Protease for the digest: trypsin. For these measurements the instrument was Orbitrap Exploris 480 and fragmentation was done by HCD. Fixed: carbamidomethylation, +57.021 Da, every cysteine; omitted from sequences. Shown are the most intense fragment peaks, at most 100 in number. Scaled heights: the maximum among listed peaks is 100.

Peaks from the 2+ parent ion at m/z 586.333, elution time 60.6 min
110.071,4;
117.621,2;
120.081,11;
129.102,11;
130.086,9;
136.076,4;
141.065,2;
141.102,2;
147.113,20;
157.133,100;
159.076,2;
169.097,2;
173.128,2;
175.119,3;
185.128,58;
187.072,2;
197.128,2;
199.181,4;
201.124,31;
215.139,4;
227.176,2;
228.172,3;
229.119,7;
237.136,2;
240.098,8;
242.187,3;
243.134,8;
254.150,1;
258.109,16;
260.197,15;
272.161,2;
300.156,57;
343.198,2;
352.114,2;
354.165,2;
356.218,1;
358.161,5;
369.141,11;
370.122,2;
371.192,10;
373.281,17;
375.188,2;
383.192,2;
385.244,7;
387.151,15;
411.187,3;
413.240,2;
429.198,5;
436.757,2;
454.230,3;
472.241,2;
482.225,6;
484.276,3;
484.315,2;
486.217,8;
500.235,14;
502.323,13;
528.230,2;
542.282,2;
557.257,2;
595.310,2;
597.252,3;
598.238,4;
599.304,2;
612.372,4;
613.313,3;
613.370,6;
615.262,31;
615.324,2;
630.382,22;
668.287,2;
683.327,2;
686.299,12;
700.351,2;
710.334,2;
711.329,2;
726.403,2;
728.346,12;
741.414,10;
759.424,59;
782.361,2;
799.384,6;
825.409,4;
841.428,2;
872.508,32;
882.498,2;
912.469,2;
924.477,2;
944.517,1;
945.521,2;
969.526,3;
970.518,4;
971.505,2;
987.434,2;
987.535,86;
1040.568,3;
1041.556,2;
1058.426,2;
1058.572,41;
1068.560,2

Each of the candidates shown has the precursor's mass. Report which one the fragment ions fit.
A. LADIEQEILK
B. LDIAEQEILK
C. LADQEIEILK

Answer A: LADIEQEILK.

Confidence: near certain, 99%
Peak assignments: 129.102 is y1-H2O | 130.086 is y1-NH3 | 147.113 is y1 | 157.133 is a2 | 159.076 is internal AD-CO | 185.128 is b2 | 187.072 is internal AD | 199.181 is internal IL-CO | 201.124 is internal DI-CO | 215.139 is internal IE-CO | 227.176 is internal IL | 229.119 is internal DI | 240.098 is internal EQ-H2O | 242.187 is y2-H2O | 243.134 is internal IE | 258.109 is internal EQ | 260.197 is y2 | 272.161 is a3 | 300.156 is b3 | 356.218 is internal EIL | 358.161 is internal DIE | 369.141 is internal EQE-H2O | 371.192 is internal IEQ | 373.281 is y3 | 385.244 is a4 | 387.151 is internal EQE | 413.240 is b4 | 429.198 is internal ADIE | 436.757 is y7++ | 484.276 is internal QEIL | 484.315 is y4-H2O | 486.217 is internal DIEQ | 500.235 is internal IEQE | 502.323 is y4 | 542.282 is b5 | 612.372 is y5-H2O | 630.382 is y5 | 741.414 is y6-H2O | 759.424 is y6 | 782.361 is b7-NH3 | 799.384 is b7 | 872.508 is y7 | 912.469 is b8 | 969.526 is y8-H2O | 970.518 is y8-NH3 | 987.535 is y8 | 1040.568 is y9-H2O | 1058.572 is y9